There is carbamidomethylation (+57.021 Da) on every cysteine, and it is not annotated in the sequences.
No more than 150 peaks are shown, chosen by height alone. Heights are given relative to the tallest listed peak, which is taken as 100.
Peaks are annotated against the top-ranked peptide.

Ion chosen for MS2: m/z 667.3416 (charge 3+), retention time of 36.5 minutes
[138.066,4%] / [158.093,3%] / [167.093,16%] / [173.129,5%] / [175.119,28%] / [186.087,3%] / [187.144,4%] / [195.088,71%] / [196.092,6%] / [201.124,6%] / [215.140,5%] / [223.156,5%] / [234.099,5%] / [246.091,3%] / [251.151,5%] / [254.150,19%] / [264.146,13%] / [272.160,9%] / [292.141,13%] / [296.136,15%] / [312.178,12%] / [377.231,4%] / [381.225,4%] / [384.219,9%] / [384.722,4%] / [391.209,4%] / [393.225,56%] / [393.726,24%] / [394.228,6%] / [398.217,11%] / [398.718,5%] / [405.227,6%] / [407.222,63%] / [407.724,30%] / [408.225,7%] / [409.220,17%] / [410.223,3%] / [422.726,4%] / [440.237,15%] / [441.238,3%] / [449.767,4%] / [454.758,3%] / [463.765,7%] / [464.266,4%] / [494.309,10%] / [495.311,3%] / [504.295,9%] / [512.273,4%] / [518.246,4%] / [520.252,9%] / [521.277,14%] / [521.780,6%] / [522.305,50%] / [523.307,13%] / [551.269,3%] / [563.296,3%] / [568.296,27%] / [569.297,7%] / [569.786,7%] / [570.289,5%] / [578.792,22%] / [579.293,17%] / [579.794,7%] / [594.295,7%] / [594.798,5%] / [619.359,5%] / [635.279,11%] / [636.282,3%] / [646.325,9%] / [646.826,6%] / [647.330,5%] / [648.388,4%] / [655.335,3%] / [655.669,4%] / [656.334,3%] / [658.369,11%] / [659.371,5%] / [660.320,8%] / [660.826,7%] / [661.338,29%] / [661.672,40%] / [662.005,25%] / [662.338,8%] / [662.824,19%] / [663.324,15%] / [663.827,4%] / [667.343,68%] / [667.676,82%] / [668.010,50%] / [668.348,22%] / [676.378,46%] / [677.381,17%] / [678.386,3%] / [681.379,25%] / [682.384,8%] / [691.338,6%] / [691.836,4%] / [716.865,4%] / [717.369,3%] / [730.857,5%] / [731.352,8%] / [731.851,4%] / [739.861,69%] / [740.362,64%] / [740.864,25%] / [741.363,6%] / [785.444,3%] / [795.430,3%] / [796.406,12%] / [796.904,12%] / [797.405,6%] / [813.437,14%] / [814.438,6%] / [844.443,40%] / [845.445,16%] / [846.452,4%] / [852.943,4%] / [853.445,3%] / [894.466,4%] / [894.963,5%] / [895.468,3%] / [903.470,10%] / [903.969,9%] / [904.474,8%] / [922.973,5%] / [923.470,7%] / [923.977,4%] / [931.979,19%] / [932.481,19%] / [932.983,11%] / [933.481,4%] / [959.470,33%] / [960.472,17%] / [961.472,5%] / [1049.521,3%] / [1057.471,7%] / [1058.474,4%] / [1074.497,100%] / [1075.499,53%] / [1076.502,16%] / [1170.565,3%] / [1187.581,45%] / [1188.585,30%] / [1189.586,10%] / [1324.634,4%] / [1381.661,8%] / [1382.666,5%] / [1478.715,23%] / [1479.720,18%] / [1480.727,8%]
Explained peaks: [(1074.497, "y8+"), (667.676, "prec+++ M+1"), (195.088, "b2+"), (739.861, "y12++"), (667.343, "prec+++"), (740.362, "y12++ M+1"), (407.222, "b8++"), (1075.499, "y8+ M+1"), (668.010, "prec+++ M+2"), (522.305, "b5+"), (676.378, "b7+"), (1187.581, "y9+"), (844.443, "y6+"), (661.672, "prec-NH3+++"), (959.470, "y7+"), (407.724, "b8++ M+1"), (1188.585, "y9+ M+1"), (661.338, "prec-H2O+++"), (175.119, "y1+"), (568.296, "y4+"), (662.005, "prec-NH3+++ M+1"), (681.379, "y5+"), (740.864, "y12++ M+2"), (1478.715, "y12+"), (668.348, "prec+++ M+3"), (578.792, "b11++"), (931.979, "y16++"), (254.150, "int GTL-H2O"), (932.481, "y16++ M+1"), (662.824, "y10++"), (1479.720, "y12+ M+1"), (579.293, "b11++ M+1"), (677.381, "b7+ M+1"), (960.472, "y7+ M+1"), (409.220, "b4+"), (845.445, "y6+ M+1"), (1076.502, "y8+ M+2"), (167.093, "a2+"), (296.136, "b3+"), (440.237, "y3+"), (663.324, "y10++ M+1"), (521.277, "b10++"), (813.437, "b8+"), (523.307, "b5+ M+1"), (292.141, "int PGH"), (312.178, "y2+"), (796.406, "y13++"), (796.904, "y13++ M+1"), (398.217, "b8-H2O++"), (658.369, "b7-H2O+"), (932.983, "y16++ M+2"), (635.279, "int PGHIDD"), (494.309, "a5+"), (903.470, "y15++"), (1189.586, "y9+ M+2"), (504.295, "b5-H2O+"), (520.252, "int PGHID"), (903.969, "y15++ M+1"), (272.160, "int GTL"), (662.338, "prec-NH3+++ M+2"), (1480.727, "y12+ M+2"), (904.474, "y15++ M+2"), (682.384, "y5+ M+1"), (731.352, "y12-NH3++"), (1381.661, "y11+"), (660.320, "b12++"), (463.765, "b9++"), (660.826, "b12++ M+1"), (569.786, "b11-H2O++"), (408.225, "b8++ M+2"), (1057.471, "y8-NH3+"), (594.295, "y9++"), (923.470, "y16-NH3++"), (569.297, "y4+ M+1"), (579.794, "b11++ M+2"), (405.227, "int LPGH"), (691.338, "y11++"), (797.405, "y13++ M+2"), (741.363, "y12++ M+3"), (196.092, "b2+ M+1"), (521.780, "b10++ M+1"), (814.438, "b8+ M+1"), (398.718, "b8-H2O++ M+1"), (215.140, "int TL"), (570.289, "b11-H2O++ M+1"), (619.359, "b6+"), (1382.666, "y11+ M+1"), (730.857, "y12-H2O++"), (894.963, "y15-H2O++ M+1"), (922.973, "y16-H2O++"), (594.798, "y9++ M+1"), (223.156, "int HI-CO"), (961.472, "y7+ M+2"), (251.151, "int HI"), (659.371, "b7-H2O+ M+1"), (187.144, "int TL-CO"), (648.388, "a7+"), (512.273, "b10-H2O++"), (731.851, "y12-NH3++ M+1"), (691.836, "y11++ M+1"), (894.466, "y15-H2O++"), (464.266, "b9++ M+1"), (391.209, "b4-H2O+"), (933.481, "y16++ M+3"), (846.452, "y6+ M+2"), (663.827, "y10++ M+2"), (1058.474, "y8-NH3+ M+1"), (422.726, "y6++"), (923.977, "y16-NH3++ M+1"), (716.865, "b13++"), (381.225, "a4+"), (852.943, "y14++"), (1324.634, "y10+"), (678.386, "b7+ M+2"), (895.468, "y15-H2O++ M+2"), (795.430, "b8-H2O+"), (551.269, "y4-NH3+"), (158.093, "y1-NH3+"), (441.238, "y3+ M+1"), (410.223, "b4+ M+1"), (1170.565, "y9-NH3+"), (454.758, "b9-H2O++"), (785.444, "a8+"), (853.445, "y14++ M+1"), (636.282, "int PGHIDD M+1"), (495.311, "a5+ M+1"), (717.369, "b13++ M+1")]
Call: HGTLLPGHIDDYLQQHR
Match confidence: secure
Precursor mass error: +0.3 ppm | Bond coverage: 16 of 16 | Organism: Photorhabdus laumondii | Order not shown by the fragments: none

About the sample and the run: The sample under study is from Photorhabdus laumondii. The digesting enzyme was trypsin. Instrument: Q Exactive.